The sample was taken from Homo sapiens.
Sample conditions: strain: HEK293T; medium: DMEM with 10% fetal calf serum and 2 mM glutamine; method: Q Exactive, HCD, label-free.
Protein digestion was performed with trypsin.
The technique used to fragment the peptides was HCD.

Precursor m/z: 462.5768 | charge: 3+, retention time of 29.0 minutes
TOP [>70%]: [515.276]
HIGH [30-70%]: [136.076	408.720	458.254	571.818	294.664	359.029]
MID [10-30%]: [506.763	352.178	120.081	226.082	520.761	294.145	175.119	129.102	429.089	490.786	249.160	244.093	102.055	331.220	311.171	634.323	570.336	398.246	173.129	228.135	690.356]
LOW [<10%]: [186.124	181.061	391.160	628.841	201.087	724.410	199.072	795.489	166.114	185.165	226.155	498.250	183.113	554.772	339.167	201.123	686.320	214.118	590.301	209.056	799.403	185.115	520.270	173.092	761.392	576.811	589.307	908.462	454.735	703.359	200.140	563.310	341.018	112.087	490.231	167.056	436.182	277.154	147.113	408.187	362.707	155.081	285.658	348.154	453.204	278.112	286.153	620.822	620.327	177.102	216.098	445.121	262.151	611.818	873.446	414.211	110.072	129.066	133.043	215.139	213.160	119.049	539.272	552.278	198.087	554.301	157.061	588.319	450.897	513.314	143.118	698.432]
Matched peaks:
- y1, 175.119
- y2, 331.220
- y2²⁺, 166.114
- y4, 588.319
- y4²⁺, 294.664
- y5²⁺, 352.178
- y6²⁺, 408.720
- y7²⁺, 458.254
- y8²⁺, 515.276
- y9²⁺, 571.818
- y10²⁺, 628.841
- b2, 244.093
- y4-H2O²⁺, 285.658
- y4-NH3²⁺, 286.153
- y5-NH3, 686.320
- y6-NH3, 799.403
- y8-NH3²⁺, 506.763
- y9-NH3²⁺, 563.310
- y10-NH3²⁺, 620.327
- b2-H2O, 226.082
- b3-H2O, 339.167
- b5-H2O, 552.278
- a1, 102.055
- a2, 216.098
- internal VL-CO, 185.165
- internal NV-CO, 186.124
- internal NI-CO, 200.140
- internal VL, 213.160
- internal NV, 214.118
- internal NI, 228.135
- internal QER, 414.211
- imm R-NH3, 112.087
Top hit: ENINVLDQERR
Estimated confidence: 99%
Modified residues: none | Elemental formula: C56H96N20O21 | Calculated monoisotopic mass: 1384.7059 Da | Bonds covered: 9 of 10 | Protein match: Serine/threonine-protein phosphatase 6 regulatory ankyrin repeat subunit C (ANKRD52, Q8NB46) | Precursor neutral mass: 1384.709 Da